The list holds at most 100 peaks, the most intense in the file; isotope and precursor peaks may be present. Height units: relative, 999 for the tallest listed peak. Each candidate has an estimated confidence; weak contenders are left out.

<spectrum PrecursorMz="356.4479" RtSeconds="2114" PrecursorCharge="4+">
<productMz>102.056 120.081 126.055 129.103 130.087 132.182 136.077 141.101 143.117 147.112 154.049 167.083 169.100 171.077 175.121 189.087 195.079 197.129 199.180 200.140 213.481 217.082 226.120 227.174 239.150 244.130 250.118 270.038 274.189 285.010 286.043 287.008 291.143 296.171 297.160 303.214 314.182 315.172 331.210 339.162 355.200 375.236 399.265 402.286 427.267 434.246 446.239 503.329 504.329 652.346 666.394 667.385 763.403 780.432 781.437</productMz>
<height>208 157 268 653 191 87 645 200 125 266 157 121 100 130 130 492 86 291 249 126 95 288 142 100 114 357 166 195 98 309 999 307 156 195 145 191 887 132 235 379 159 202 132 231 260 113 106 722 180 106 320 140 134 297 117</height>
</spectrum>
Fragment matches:
| m/z | ion |
|---|---|
| 314.182 | b4 |
| 503.329 | y4 |
| 129.103 | y1-H2O |
| 136.077 | imm(Y) |
| 666.394 | y5 |
| 780.432 | y6 |
| 147.112 | y1 |
| 427.267 | b5 |
| 402.286 | y3 |
| 102.056 | imm(E) |
| 296.171 | b4-H2O |
| 130.087 | y1-NH3 |
| 303.214 | y2 |
| 504.329 | y4 isotope |
| 763.403 | y6-NH3 |
| 781.437 | y6 isotope |
| 239.150 | b3-H2O |
| 446.239 | y7-H2O++ |
| 169.100 | b2-NH3 |
Shortlist: {"KGAGISENYTVRK": 0.99}
Modified residues: none
Formula: C61H103N19O20
Matched intensity: 43%
Organism: Streptococcus pneumoniae
Precursor neutral mass: 1421.762 Da

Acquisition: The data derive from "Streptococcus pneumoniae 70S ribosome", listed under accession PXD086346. Taxon: Streptococcus pneumoniae TIGR4. Conditions of this sample: strain: TIGR4; material: purified 70S ribosome; genotype: wild type; extract: in-gel trypsin digest, three gel slices. Enzyme: trypsin. Spectra were acquired on Q Exactive HF.